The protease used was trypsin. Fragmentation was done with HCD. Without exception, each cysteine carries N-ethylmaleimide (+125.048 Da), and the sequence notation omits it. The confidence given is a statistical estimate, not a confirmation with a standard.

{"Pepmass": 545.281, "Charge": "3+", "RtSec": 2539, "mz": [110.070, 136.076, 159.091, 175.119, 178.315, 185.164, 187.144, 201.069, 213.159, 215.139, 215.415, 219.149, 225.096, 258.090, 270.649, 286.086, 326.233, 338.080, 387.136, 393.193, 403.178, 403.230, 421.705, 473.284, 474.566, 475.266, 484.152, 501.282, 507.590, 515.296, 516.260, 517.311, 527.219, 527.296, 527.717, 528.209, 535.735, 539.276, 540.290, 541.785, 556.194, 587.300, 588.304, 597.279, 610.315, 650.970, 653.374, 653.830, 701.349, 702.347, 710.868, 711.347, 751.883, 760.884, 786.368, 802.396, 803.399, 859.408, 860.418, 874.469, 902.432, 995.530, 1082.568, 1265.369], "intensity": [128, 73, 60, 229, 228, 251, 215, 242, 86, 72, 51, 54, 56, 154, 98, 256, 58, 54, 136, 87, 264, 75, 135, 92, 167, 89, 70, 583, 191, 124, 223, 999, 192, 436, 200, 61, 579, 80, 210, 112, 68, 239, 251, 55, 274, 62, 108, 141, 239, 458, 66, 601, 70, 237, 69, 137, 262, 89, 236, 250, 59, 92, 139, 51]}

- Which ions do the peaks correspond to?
  - imm(H), 110.070
- y1, 175.119
- a2, 185.164
- b2, 213.159
- y4++, 270.649
- y3, 403.230
- y12+++, 474.566
- y13+++, 507.590
- prec-H2O+++, 539.276
- y4, 540.290
- y9++, 541.785
- y10++, 610.315
- y5, 653.374
- y11++, 653.830
- y12++, 711.347
- y13++, 760.884
- y8, 995.530
- y9, 1082.568

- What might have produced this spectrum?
  IVDSHSDLNLHIDR [0.99]
Probable co-eluting peptide: CGTNAICR [z=2] - b2 286.086, b3 387.136, y2 403.178, y3 516.260, y4 587.300, y7 859.408